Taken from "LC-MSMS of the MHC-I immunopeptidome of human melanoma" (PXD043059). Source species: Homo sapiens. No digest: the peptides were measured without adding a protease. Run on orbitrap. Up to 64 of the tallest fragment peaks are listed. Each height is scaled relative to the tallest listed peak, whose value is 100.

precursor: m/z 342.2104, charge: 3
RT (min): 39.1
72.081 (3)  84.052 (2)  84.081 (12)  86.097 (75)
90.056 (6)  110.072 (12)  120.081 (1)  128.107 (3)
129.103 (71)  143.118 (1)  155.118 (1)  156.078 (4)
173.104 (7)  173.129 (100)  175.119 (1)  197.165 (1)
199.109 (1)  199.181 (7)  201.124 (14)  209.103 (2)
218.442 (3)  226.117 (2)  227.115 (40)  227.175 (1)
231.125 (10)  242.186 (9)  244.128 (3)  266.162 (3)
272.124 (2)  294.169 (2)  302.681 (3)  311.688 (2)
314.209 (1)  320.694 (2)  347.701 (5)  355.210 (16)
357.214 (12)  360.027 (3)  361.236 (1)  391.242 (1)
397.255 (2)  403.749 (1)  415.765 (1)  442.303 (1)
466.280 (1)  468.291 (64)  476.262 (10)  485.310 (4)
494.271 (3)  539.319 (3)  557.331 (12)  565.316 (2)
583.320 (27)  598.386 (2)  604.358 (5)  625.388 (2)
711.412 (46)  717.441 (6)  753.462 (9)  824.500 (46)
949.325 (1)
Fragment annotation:
90.056  y1+ +A
227.115  y2+ +H
355.210  y3+ +K
468.291  y4+ +L
583.320  y5+ +D
711.412  y6+ +K
824.500  y7+ +L
201.124  b2+ +SL
314.209  b3+ +L
442.303  b4+ +K
557.331  b5+ +D
209.103  y2-H2O+
565.316  y5-H2O+
347.701  y6-NH3++
403.749  y7-H2O++
539.319  b5-H2O+
391.242  b7-NH3++
173.129  a2+
199.181  internal LL-CO
227.175  internal LL
242.186  internal LK
244.128  internal KD
266.162  internal KH
357.214  internal LKD
485.310  internal KDLK
494.271  internal DLKH
84.081  immonium K-NH3
86.097  immonium L/I
110.072  immonium H
First choice: SLLKDLKHA
ID confidence: near certain
Calculated monoisotopic mass: 1023.6077 Da; Explained intensity: 76%; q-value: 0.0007